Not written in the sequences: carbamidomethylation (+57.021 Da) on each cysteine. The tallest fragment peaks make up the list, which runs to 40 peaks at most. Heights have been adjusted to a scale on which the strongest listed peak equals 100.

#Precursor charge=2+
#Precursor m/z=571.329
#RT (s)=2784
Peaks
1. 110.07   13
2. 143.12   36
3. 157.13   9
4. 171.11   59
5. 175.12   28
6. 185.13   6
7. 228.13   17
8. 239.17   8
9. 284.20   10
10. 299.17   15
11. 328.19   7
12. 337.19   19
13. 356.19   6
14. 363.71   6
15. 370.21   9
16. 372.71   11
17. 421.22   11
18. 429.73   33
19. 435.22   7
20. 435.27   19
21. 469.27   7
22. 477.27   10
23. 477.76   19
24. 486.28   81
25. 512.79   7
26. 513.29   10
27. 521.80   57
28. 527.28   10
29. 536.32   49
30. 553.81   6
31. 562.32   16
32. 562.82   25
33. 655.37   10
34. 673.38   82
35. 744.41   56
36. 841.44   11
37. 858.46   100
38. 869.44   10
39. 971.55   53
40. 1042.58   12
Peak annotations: {"y(1) +R": 175.12, "y(3) +FL": 435.27, "y(4) +T": 536.32, "y(5) +H": 673.38, "y(5)(2+)": 337.19, "y(6) +A": 744.41, "y(6)(2+)": 372.71, "y(7) +N": 858.46, "y(7)(2+)": 429.73, "y(8) +L": 971.55, "y(8)(2+)": 486.28, "y(9) +A": 1042.58, "y(9)(2+)": 521.80, "b(2) +VA": 171.11, "b(3) +L": 284.20, "b(5) +NA": 469.27, "y(5)-H2O": 655.37, "y(5)-H2O(2+)": 328.19, "y(6)-H2O(2+)": 363.71, "y(7)-NH3": 841.44, "y(7)-NH3(2+)": 421.22, "y(8)-H2O(2+)": 477.27, "y(8)-NH3(2+)": 477.76, "y(9)-H2O(2+)": 512.79, "y(9)-NH3(2+)": 513.29, "a(2)": 143.12, "precursor-H2O(2+)": 562.32, "precursor-NH3(2+)": 562.82, "int AL-CO": 157.13, "int AL": 185.13, "int LN": 228.13, "int ALN": 299.17, "int ALNA": 370.21, "imm. H": 110.07}
Sequence: VALNAHTFLR
Confidence in the match: 99%
PTMs: none
Molecular formula: C52H84N16O13
Theoretical neutral mass: 1140.6404 Da
Intensity explained: 95%
Cleavages seen: 8 of 9
Residues whose order the peaks leave open: F8-L9

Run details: Sampled organism(s): Homo sapiens. Ion dissociation was performed by HCD.